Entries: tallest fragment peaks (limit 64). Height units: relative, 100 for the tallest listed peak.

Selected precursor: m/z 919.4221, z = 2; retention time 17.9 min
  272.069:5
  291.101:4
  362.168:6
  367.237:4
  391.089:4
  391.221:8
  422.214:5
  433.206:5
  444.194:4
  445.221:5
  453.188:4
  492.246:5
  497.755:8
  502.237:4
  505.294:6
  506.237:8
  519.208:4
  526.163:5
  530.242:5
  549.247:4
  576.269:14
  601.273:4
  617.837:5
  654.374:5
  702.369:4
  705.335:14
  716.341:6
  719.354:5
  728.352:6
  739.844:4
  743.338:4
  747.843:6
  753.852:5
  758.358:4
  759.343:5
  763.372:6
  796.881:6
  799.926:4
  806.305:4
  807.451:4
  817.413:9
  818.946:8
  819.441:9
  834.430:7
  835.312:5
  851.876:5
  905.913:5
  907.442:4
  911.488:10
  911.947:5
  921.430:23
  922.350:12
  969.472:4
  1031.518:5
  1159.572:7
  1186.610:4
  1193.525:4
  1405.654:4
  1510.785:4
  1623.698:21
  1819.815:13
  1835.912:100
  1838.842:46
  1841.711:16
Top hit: TIW[Dioxidation]VDC[Carbamidomethyl]DVLQADGGTR (40%)
Measured neutral mass: 1836.830 Da
Fragment assignments: y6 576.269 | y8 817.413 | y10 1031.518 | y13 1405.654 | y14 1623.698 | b3 433.206 | b7 922.350

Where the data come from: Source species: Akkermansia muciniphila ATCC BAA-835. Sample conditions: strain: ATCC BAA-835; treatment: monoculture; medium: BHI base medium; material: cell pellet; time: 24 h. Proteins were subjected to digestion with trypsin. Instrument for these spectra: timsTOF Pro.